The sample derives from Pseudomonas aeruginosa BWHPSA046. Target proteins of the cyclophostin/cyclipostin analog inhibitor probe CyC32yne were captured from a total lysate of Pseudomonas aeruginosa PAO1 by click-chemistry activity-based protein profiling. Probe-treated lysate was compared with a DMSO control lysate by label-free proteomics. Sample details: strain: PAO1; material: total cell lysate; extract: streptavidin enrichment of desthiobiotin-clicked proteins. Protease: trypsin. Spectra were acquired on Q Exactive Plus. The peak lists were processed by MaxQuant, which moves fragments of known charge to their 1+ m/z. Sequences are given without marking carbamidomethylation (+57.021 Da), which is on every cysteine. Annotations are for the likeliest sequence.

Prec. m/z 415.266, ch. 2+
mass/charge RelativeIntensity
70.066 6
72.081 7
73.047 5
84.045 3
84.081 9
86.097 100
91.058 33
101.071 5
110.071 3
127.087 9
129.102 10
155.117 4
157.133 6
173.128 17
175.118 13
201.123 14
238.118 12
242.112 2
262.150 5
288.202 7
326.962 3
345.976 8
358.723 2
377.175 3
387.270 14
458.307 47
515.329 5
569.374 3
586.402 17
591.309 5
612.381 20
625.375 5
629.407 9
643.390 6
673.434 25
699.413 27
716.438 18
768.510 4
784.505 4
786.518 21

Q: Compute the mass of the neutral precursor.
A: Multiplying (m/z − 1.00728) by 2 gives a neutral mass of 828.517 Da.

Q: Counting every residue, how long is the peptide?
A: 7 residues.

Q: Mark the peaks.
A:
- 175.12: y1 +R
- 288.20: y2 +L
- 387.27: y3 +V
- 458.31: y4 +A
- 629.41: y5 +K(carb)
- 716.44: y6 +S
- 358.72: y6++
- 201.12: b2 +LS
- 612.38: y5-NH3
- 699.41: y6-NH3
- 173.13: a2
- 72.08: V immonium
- 86.10: L/I immonium

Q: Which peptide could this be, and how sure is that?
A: LSK(carb)AVLR
Est. probability: 85%
Runners-up: ISK(carb)AVIR (confidence 5%)
Mass alone cannot separate the I and L versions.

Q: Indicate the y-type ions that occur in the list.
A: y1, y2, y3, y4, y5 and y6.

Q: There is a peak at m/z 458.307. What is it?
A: The ion observed at m/z 458.307 is y4. It represents the last 4 residues (AVLR), charge 1+.